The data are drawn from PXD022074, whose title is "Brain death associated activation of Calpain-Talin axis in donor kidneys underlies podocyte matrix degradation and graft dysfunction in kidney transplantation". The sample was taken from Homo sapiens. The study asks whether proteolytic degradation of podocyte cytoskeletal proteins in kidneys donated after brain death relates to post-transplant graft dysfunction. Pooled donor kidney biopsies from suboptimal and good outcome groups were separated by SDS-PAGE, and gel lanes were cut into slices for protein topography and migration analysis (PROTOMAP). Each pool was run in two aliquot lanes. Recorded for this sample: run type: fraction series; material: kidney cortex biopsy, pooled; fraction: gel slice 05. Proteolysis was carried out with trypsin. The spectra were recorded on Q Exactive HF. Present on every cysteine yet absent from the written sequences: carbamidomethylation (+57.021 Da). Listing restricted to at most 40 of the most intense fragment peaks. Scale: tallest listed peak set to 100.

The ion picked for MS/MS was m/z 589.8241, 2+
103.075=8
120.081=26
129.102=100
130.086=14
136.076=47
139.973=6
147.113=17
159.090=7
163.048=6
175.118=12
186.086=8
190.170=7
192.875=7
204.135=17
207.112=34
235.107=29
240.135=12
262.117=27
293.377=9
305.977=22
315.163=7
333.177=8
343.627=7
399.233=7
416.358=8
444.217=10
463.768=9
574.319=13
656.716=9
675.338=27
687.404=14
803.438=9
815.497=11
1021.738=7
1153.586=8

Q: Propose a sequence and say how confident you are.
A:
* YAEKLIQEGK	secure

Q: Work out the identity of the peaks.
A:
m/z 129.102: y1-H2O
m/z 136.076: imm Y
m/z 207.112: a2
m/z 235.107: b2
m/z 204.135: y2
m/z 147.113: y1
m/z 687.404: y6
m/z 130.086: y1-NH3
m/z 574.319: y5
m/z 815.497: y7
m/z 463.768: y8-H2O++
m/z 333.177: y3
m/z 315.163: y3-H2O

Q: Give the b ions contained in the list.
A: b2.